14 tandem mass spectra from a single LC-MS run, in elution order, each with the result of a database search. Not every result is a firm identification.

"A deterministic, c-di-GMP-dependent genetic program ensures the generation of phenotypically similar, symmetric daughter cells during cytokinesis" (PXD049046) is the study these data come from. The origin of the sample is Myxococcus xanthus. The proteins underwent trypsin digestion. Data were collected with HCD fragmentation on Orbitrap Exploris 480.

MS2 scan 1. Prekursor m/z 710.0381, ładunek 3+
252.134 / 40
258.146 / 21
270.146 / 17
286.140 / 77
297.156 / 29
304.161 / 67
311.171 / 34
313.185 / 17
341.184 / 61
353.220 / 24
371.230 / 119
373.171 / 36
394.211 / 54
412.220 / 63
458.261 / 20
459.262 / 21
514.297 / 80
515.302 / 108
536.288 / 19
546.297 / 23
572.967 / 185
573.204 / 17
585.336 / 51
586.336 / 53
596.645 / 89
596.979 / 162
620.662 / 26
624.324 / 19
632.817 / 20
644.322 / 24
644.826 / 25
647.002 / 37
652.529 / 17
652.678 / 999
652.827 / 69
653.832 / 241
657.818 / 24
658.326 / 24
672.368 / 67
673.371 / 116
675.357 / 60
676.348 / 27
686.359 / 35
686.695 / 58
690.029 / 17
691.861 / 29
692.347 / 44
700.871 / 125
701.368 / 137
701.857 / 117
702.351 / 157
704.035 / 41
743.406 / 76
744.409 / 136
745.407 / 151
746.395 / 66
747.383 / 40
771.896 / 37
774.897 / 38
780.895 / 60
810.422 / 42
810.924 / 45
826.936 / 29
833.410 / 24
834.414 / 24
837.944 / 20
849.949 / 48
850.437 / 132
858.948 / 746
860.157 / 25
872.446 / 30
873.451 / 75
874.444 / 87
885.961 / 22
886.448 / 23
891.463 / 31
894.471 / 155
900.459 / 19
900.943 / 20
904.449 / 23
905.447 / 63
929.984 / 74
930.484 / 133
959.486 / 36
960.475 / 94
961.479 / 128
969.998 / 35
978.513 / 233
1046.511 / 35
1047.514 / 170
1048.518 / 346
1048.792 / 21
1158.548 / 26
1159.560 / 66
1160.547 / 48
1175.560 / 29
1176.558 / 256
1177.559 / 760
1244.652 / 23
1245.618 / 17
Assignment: ATPAAPAQPAGPRPNAAREER
Posterior probability: 0.90
Explained peaks: 252.134 [b3-H2O], 270.146 [b3], 297.156 [internal PAQ], 304.161 [y2], 311.171 [internal AAPA], 313.185 [a4], 341.184 [b4], 394.211 [b5-H2O], 412.220 [b5], 652.678 [y19+++], 653.832 [y12-NH3++], 686.359 [y20+++], 686.695 [y20+++ isotope], 704.035 [precursor-H2O+++], 774.897 [y14++], 810.422 [y15++], 810.924 [y15++ isotope], 849.949 [y16-H2O++], 850.437 [y16-NH3++], 858.948 [y16++], 885.961 [y17-NH3++], 894.471 [y17++], 929.984 [y18++], 930.484 [y18++ isotope], 969.998 [y19-NH3++], 978.513 [y19++]

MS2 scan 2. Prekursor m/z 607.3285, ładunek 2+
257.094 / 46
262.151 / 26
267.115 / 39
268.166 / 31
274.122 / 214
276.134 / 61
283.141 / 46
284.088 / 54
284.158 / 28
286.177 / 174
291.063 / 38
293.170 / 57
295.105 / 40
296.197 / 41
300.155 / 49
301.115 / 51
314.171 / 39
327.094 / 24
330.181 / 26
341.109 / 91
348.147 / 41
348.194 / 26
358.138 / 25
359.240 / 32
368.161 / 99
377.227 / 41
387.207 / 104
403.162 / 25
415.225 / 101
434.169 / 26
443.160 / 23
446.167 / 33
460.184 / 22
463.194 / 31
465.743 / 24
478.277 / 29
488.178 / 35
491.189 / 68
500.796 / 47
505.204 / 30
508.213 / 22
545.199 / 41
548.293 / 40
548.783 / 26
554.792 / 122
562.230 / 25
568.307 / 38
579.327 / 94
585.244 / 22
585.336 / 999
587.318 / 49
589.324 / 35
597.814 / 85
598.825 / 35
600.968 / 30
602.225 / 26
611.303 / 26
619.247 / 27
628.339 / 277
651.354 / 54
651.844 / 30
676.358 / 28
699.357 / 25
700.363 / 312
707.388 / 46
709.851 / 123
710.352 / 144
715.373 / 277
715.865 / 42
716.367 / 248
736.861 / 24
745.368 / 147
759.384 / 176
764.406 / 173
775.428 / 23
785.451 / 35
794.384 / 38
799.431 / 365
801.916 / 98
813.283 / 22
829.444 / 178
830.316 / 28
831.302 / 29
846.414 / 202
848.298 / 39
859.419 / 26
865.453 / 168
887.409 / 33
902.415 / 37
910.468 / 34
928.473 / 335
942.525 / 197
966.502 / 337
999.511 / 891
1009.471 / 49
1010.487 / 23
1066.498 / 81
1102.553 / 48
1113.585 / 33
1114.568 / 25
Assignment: VFTTGQTFVGR at M+1
Posterior probability: 0.90
Explained peaks: 330.181 [b3-H2O], 348.194 [b3], 478.277 [y4], 548.293 [y10-H2O++], 548.783 [y10-NH3++], 579.327 [y5], 597.814 [precursor-H2O++], 707.388 [y6], 764.406 [y7], 865.453 [y8], 966.502 [y9], 1113.585 [y10]
Probably co-isolated: TLAEVDPEIAR [z=2] - 286.177 [b3], 359.240 [y3], 585.336 [y5], 700.363 [y6], 799.431 [y7], 928.473 [y8], 999.511 [y9]

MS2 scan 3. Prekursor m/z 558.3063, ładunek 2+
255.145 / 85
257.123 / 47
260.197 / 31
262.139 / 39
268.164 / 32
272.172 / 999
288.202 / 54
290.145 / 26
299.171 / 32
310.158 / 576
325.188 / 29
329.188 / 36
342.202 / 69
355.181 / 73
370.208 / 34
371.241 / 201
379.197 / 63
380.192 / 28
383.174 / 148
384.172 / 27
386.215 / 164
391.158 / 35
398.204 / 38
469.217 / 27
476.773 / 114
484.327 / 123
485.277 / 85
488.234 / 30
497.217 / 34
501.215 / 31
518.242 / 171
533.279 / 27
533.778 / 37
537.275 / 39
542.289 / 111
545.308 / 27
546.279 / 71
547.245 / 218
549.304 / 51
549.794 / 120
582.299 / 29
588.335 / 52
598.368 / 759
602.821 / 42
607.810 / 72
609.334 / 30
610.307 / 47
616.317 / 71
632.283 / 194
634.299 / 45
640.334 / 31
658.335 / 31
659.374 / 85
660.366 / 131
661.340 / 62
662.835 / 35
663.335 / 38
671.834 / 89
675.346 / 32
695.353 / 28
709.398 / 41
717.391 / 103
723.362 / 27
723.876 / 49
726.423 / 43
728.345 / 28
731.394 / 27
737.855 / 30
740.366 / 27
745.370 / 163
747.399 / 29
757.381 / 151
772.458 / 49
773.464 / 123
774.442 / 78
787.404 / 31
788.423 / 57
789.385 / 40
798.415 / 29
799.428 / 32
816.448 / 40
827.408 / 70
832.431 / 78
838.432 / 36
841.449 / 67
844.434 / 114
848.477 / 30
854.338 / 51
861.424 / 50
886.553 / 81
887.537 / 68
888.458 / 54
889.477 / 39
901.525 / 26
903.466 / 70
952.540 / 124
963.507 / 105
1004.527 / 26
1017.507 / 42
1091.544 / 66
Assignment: YK[Biotin]NLVPR
Posterior probability: 0.90
Explained peaks: 255.145 [y2-NH3], 272.172 [y2], 371.241 [y3], 476.773 [y6++], 484.327 [y4], 501.215 [b2-NH3], 518.242 [b2], 549.304 [precursor-H2O++], 549.794 [precursor-NH3++], 598.368 [y5], 632.283 [b3], 728.345 [b4-NH3], 745.370 [b4], 816.448 [a5], 827.408 [b5-NH3], 844.434 [b5], 952.540 [y6]

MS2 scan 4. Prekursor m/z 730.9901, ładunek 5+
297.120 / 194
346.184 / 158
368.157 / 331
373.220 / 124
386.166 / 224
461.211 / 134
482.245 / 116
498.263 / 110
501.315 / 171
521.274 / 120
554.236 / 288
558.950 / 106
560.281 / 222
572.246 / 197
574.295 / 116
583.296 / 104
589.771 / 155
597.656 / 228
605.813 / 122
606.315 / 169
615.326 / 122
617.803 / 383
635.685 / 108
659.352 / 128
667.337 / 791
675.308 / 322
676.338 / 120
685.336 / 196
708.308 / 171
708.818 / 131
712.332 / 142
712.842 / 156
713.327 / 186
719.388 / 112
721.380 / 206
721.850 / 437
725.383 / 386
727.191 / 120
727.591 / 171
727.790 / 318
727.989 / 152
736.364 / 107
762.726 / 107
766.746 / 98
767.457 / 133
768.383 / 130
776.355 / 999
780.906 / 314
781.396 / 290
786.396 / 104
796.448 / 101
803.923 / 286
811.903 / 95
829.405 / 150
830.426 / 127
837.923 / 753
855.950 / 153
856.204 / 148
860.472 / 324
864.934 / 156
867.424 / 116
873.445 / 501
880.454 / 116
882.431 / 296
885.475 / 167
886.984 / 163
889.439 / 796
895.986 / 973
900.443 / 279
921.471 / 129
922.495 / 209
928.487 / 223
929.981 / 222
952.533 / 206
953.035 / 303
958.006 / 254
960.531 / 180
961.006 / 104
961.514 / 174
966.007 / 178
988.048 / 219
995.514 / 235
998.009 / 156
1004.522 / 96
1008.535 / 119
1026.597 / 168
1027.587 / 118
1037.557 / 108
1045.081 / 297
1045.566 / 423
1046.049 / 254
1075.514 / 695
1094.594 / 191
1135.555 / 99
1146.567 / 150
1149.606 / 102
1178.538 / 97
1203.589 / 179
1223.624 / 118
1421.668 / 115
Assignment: KTPQSPEGGIVEKPGTIALANVQVVC[Carbamidomethyl]AKC[Carbamidomethyl]DKPTR at M+2
Posterior probability: 0.99
Explained peaks: 373.220 [y3], 498.263 [b10++], 501.315 [y4], 558.950 [y14+++], 597.656 [b18+++], 617.803 [y10++], 667.337 [y11++], 727.191 [precursor-NH3^5], 766.746 [y21+++], 768.383 [b7], 780.906 [y13++], 803.923 [b16++], 829.405 [y14-NH3++], 837.923 [y14++], 860.472 [b17++], 864.934 [y15-NH3++], 873.445 [y15++], 882.431 [b9], 885.475 [y24+++], 886.984 [b18-H2O++], 895.986 [b18++], 921.471 [y16-NH3++], 929.981 [y16++], 952.533 [b19++], 953.035 [b19++ isotope], 988.048 [b20++], 995.514 [b10], 1045.081 [b21++], 1094.594 [b11], 1135.555 [y9], 1149.606 [y21++], 1223.624 [b12]

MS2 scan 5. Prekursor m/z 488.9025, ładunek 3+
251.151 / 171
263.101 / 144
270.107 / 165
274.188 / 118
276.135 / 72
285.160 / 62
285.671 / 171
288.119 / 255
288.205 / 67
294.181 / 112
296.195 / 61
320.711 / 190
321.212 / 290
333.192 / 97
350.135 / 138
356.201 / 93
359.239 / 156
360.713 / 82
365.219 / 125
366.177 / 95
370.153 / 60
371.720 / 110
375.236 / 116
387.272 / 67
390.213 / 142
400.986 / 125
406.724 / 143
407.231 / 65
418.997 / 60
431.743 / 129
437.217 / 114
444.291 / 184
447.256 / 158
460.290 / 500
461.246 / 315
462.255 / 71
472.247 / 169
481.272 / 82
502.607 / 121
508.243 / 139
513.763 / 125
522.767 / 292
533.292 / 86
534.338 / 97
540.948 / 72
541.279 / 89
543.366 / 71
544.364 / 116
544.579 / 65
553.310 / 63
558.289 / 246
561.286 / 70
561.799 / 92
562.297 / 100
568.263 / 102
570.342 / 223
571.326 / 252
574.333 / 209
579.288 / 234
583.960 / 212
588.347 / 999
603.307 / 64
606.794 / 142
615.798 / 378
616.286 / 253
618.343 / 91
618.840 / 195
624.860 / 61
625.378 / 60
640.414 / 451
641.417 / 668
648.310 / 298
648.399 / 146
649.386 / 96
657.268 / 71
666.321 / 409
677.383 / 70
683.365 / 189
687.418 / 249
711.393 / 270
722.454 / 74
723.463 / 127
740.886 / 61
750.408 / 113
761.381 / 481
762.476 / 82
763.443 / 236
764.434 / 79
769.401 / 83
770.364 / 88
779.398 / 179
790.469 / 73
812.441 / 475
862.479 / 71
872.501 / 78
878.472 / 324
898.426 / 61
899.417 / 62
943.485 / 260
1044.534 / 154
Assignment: SFDATMTHIAGWK
Posterior probability: 0.99
Explained peaks: 270.107 [internal DAT-H2O], 288.119 [internal DAT], 333.192 [y2], 350.135 [b3], 356.201 [y6++], 370.153 [internal MTH], 390.213 [y3], 406.724 [y7++], 461.246 [y4], 472.247 [y8++], 513.763 [y9-H2O++], 522.767 [y9++], 558.289 [y10++], 574.333 [y5], 606.794 [y11-H2O++], 615.798 [y11++], 711.393 [y6], 812.441 [y7], 943.485 [y8], 1044.534 [y9]

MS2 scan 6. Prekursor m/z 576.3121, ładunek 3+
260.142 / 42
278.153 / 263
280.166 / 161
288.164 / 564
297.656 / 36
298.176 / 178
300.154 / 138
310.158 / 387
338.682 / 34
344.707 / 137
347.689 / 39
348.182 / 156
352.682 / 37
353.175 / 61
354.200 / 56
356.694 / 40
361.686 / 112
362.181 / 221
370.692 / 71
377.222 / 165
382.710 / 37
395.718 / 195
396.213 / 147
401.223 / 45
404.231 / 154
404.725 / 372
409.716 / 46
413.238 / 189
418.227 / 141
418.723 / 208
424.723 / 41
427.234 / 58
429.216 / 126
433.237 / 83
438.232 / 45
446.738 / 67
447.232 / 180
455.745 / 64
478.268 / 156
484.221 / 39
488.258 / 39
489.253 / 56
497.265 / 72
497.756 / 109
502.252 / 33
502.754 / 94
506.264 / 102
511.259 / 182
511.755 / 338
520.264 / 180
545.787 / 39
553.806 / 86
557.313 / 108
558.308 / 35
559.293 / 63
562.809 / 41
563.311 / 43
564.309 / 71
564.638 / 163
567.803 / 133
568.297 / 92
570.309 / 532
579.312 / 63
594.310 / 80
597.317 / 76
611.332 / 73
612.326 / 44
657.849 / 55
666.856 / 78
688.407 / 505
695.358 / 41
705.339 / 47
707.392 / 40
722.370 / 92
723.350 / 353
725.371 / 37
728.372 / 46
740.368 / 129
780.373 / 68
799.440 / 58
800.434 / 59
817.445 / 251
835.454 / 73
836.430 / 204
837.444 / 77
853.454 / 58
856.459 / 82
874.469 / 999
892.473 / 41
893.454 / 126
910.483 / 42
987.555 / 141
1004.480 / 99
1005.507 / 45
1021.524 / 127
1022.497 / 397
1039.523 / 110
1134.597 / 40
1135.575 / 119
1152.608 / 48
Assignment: QKK[Biotin]ELGELPTVMK
Posterior probability: 0.65
Next best: QK[Biotin]KELGELPTVMK [0.25]
Explained peaks for the first candidate: 260.142 [y2-H2O], 278.153 [y2], 280.166 [internal PTV-H2O], 288.164 [y5++], 297.656 [b3-NH3++], 298.176 [internal PTV], 300.154 [internal ELG], 344.707 [y6++], 361.686 [b4-H2O++], 362.181 [b4-NH3++], 370.692 [b4++], 377.222 [y3], 413.238 [internal LGEL], 418.227 [b5-H2O++], 418.723 [b5-NH3++], 427.234 [b5++], 429.216 [internal PTVM], 446.738 [b6-H2O++], 447.232 [b6-NH3++], 455.745 [b6++], 478.268 [y4], 484.221 [internal K[Biotin]E], 511.259 [b7-H2O++], 511.755 [b7-NH3++], 520.264 [b7++], 557.313 [y5-H2O], 567.803 [b8-H2O++], 568.297 [b8-NH3++], 570.309 [precursor-H2O+++], 594.310 [b3-NH3], 611.332 [b3], 666.856 [b10-H2O++], 688.407 [y6], 722.370 [b4-H2O], 723.350 [b4-NH3], 799.440 [y7-H2O], 817.445 [y7], 835.454 [b5-H2O], 836.430 [b5-NH3], 853.454 [b5], 856.459 [y8-H2O], 874.469 [y8], 892.473 [b6-H2O], 893.454 [b6-NH3], 910.483 [b6], 987.555 [y9], 1022.497 [b7-NH3], 1039.523 [b7], 1134.597 [b8-H2O], 1135.575 [b8-NH3], 1152.608 [b8]

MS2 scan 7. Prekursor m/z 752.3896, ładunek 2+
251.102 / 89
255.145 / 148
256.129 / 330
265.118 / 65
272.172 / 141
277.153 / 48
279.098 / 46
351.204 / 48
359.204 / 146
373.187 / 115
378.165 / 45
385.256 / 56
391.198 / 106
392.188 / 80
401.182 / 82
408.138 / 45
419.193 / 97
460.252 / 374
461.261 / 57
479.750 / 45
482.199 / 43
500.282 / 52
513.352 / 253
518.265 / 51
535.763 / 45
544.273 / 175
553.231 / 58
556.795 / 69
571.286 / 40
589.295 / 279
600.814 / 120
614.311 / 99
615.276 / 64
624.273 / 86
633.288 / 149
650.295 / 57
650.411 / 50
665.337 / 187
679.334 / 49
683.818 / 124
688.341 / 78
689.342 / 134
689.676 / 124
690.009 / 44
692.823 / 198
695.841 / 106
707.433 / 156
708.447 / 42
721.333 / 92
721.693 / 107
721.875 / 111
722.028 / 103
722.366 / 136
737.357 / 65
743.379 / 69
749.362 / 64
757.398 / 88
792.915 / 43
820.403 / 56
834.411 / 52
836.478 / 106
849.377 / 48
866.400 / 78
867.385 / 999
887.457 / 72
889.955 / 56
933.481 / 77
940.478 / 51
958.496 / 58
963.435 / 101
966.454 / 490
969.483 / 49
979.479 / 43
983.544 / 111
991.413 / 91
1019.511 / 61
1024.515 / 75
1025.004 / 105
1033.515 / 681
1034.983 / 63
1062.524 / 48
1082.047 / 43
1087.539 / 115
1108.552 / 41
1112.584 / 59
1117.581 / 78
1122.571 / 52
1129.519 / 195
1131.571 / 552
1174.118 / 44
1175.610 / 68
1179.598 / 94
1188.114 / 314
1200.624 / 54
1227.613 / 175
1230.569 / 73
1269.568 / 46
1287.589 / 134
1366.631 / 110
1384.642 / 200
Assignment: LYDEFEGHPLRK
Posterior probability: 0.90
Explained peaks: 277.153 [b2], 392.188 [b3], 513.352 [y4], 556.795 [y9++], 614.311 [y10++], 650.411 [y5], 679.334 [b11++], 695.841 [y11++], 707.433 [y6], 743.379 [precursor-H2O++], 836.478 [y7], 983.544 [y8], 991.413 [b8], 1112.584 [y9], 1227.613 [y10]

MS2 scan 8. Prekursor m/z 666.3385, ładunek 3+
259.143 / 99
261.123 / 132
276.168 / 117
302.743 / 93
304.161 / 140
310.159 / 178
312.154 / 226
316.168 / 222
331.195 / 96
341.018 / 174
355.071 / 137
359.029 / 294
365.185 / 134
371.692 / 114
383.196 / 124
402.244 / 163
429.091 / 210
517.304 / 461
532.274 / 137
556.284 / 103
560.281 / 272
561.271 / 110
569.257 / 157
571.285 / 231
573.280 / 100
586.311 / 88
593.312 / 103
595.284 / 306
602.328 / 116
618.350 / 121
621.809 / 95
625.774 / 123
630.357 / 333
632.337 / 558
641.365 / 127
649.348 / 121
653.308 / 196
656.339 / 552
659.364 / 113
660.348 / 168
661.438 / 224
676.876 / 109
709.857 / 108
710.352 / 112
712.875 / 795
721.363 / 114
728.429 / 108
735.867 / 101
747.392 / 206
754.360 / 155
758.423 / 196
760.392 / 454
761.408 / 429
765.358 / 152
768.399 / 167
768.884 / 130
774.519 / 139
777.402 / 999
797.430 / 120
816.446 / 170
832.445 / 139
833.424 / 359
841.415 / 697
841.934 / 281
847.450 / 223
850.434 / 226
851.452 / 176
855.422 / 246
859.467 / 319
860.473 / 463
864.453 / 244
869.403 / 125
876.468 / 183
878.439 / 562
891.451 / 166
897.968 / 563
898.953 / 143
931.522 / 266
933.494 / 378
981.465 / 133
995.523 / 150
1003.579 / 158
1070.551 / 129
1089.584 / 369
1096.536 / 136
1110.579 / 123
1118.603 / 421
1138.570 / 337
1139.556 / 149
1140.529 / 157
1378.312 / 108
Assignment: not identified

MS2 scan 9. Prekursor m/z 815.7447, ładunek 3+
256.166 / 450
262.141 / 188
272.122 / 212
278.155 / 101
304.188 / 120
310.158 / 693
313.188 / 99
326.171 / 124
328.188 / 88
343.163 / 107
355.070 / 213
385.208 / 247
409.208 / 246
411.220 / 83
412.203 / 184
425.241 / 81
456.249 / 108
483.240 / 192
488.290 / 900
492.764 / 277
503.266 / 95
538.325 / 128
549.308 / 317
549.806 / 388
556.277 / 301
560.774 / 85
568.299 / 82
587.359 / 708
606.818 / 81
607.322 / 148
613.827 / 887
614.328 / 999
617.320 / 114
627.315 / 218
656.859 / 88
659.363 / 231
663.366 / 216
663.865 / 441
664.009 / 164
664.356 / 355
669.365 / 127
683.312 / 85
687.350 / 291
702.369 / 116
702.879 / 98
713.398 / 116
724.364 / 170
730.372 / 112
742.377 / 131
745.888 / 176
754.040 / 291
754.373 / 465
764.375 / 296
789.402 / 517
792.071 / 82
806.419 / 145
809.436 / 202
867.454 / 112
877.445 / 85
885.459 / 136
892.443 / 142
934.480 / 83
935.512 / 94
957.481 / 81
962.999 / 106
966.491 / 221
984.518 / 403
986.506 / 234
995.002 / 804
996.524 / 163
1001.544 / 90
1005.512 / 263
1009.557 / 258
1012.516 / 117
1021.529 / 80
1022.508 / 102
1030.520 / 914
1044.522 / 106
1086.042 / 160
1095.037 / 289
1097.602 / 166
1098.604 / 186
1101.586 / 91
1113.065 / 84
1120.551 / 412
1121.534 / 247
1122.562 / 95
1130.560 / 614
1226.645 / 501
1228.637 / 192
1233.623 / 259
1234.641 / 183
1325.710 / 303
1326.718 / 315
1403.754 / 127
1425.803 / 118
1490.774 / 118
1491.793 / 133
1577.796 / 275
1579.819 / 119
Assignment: ALAEAGK[Biotin]SSGLLDLQHAFFDK at M+1
Posterior probability: 0.90
Explained peaks: 256.166 [b3], 262.141 [y2], 385.208 [b4], 409.208 [y3], 456.249 [b5], 483.240 [internal AGK[Biotin]], 503.266 [y8++], 556.277 [y4], 560.774 [y9++], 617.320 [y10++], 627.315 [y5], 702.369 [y12++], 745.888 [y13++], 754.040 [y19+++], 754.373 [y19+++ isotope], 764.375 [y6], 789.402 [y14++], 867.454 [b7], 892.443 [y7], 957.481 [y15-H2O++], 966.491 [y15++], 995.002 [y16++], 1005.512 [y8], 1021.529 [y17-H2O++], 1030.520 [y17++], 1086.042 [y18-H2O++], 1095.037 [y18++], 1120.551 [y9], 1121.534 [y19-H2O++], 1130.560 [y19++], 1233.623 [y10], 1403.754 [y12], 1490.774 [y13], 1577.796 [y14]

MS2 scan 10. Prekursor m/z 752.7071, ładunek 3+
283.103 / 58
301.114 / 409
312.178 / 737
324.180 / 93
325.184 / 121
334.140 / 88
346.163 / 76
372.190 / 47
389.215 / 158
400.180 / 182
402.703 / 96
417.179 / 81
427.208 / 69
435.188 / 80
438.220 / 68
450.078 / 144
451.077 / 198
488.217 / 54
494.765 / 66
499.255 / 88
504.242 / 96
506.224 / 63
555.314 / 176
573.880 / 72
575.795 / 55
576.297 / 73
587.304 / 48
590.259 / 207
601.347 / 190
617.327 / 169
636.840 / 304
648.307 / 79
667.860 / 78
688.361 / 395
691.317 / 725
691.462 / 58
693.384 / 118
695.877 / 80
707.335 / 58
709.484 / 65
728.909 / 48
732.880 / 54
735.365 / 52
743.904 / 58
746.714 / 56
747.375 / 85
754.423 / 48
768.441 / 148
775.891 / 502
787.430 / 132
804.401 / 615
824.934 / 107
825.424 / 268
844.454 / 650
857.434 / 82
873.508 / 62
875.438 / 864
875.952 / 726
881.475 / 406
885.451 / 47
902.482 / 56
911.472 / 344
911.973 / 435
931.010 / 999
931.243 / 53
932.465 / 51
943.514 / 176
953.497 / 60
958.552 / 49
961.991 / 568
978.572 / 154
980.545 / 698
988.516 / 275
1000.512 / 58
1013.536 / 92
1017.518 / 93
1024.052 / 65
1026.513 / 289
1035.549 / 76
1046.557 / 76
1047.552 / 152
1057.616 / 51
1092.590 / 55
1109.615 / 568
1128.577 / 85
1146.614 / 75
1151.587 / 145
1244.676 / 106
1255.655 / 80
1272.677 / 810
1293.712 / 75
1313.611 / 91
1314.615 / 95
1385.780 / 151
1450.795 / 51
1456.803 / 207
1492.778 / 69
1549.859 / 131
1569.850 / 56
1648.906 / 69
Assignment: not identified

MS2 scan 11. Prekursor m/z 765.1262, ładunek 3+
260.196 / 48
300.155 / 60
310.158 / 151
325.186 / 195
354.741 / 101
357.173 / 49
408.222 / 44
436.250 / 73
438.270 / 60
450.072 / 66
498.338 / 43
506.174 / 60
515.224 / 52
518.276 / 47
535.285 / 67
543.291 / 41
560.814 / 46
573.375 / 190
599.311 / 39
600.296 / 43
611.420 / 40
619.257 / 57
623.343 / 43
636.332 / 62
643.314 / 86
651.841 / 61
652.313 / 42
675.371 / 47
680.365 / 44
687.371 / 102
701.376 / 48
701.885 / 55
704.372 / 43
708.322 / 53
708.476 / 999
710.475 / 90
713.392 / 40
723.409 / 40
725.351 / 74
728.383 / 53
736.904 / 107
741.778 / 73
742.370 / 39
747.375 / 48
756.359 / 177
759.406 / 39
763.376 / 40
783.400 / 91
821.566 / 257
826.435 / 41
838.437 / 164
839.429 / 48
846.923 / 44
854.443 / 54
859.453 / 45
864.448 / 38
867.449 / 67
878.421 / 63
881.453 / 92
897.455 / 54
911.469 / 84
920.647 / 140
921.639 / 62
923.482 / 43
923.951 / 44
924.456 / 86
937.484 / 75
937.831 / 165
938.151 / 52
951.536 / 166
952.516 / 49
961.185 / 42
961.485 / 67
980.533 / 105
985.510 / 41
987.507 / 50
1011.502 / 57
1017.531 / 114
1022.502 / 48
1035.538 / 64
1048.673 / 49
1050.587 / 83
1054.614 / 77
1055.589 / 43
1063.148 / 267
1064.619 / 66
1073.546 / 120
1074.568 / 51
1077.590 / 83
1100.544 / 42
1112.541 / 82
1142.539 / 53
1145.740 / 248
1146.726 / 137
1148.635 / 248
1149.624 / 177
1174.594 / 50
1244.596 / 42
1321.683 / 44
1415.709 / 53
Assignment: APPGLINKEDIPQVLPILPLR
Posterior probability: 0.99
Explained peaks: 325.186 [internal PQV], 354.741 [y6++], 436.250 [b5], 438.270 [internal IPQV], 498.338 [y4], 518.276 [b10++], 573.375 [y10++], 611.420 [y5], 623.343 [b12++], 687.371 [b13++], 708.476 [y6], 728.383 [b14-NH3++], 736.904 [b14++], 821.566 [y7], 920.647 [y8], 1017.531 [b10-H2O], 1035.538 [b10], 1048.673 [y9], 1054.614 [y19-NH3++], 1063.148 [y19++], 1145.740 [y10], 1148.635 [b11]

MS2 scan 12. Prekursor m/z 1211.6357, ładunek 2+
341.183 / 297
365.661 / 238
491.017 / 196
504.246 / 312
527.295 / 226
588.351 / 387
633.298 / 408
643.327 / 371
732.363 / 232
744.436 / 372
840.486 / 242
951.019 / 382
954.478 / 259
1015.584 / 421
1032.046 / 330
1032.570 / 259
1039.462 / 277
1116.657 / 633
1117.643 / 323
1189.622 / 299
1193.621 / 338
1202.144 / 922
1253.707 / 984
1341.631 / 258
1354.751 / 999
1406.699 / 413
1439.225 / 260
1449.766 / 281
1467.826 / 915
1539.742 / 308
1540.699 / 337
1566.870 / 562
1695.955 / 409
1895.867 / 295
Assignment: SLSAYGFEVLTHTSALGVSNLVR at M+1
Posterior probability: 0.90
Explained peaks: 341.183 [b4-H2O], 504.246 [b5-H2O], 588.351 [y5], 744.436 [y7], 840.486 [y8-NH3], 1015.584 [y10], 1032.046 [y19++], 1116.657 [y11], 1202.144 [precursor-H2O++], 1253.707 [y12], 1354.751 [y13], 1406.699 [b13], 1467.826 [y14], 1566.870 [y15], 1695.955 [y16]

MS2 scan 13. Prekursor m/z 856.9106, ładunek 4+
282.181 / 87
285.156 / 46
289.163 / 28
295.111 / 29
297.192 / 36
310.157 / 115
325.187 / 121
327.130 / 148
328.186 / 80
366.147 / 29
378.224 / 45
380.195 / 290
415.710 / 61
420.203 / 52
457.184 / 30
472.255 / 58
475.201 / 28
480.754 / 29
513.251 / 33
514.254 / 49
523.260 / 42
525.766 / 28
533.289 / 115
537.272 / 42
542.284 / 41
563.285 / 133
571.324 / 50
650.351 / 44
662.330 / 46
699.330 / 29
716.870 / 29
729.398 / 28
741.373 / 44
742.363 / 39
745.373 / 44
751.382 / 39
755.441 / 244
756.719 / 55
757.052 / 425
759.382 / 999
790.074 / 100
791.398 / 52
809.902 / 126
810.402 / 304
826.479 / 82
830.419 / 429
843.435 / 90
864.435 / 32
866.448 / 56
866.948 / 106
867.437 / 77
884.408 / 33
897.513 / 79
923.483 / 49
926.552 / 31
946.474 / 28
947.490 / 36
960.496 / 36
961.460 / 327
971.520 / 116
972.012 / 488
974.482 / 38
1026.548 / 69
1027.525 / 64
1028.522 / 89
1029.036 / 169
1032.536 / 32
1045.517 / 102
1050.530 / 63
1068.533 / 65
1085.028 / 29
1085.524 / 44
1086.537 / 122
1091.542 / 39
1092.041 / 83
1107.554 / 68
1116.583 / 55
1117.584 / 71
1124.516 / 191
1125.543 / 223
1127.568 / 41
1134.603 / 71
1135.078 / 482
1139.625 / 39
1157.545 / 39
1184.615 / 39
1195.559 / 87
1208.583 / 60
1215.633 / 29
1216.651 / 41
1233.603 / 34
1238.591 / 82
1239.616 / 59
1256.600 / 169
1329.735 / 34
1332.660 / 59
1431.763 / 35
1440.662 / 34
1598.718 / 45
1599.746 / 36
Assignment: VVEVDATK[Biotin]GMPQVFVGTGGMAYMAPELMNR
Posterior probability: 0.85
Explained peaks: 289.163 [y2], 325.187 [internal PQV], 328.186 [b3], 366.147 [internal MAY], 380.195 [y6++], 415.710 [y7++], 420.203 [y3], 472.255 [internal PQVF], 513.251 [internal TK[Biotin]G], 525.766 [b8-H2O++], 533.289 [y4], 542.284 [b5], 563.285 [b9++], 571.324 [internal PQVFV], 662.330 [y5], 742.363 [y6-NH3], 759.382 [y6], 830.419 [y7], 864.435 [b14++], 961.460 [y8], 1050.530 [b8-H2O], 1068.533 [b8], 1085.028 [y20++], 1085.524 [y20++ isotope], 1107.554 [b9-H2O], 1124.516 [y9], 1195.559 [y10], 1238.591 [b10-H2O], 1256.600 [b10], 1440.662 [y13], 1598.718 [y15]

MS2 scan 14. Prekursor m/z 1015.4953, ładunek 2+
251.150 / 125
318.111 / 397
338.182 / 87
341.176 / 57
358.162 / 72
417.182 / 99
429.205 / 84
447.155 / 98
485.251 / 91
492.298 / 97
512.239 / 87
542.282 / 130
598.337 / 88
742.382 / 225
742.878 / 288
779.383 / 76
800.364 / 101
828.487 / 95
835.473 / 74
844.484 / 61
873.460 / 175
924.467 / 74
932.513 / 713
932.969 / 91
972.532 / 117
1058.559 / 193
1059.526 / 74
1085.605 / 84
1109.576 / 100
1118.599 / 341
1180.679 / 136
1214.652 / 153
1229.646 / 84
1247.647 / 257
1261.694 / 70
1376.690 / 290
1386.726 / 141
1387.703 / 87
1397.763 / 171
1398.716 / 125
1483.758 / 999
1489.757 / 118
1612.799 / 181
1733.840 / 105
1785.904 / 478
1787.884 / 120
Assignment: GMEVEPGDELVFQIFYR at M+1
Posterior probability: 0.99
Explained peaks: 318.111 [b3], 338.182 [y2], 358.162 [internal EVE], 417.182 [b4], 485.251 [y3], 598.337 [y4], 742.382 [y12++], 742.878 [y12++ isotope], 873.460 [y6], 972.532 [y7], 1085.605 [y8], 1214.652 [y9], 1483.758 [y12], 1612.799 [y13]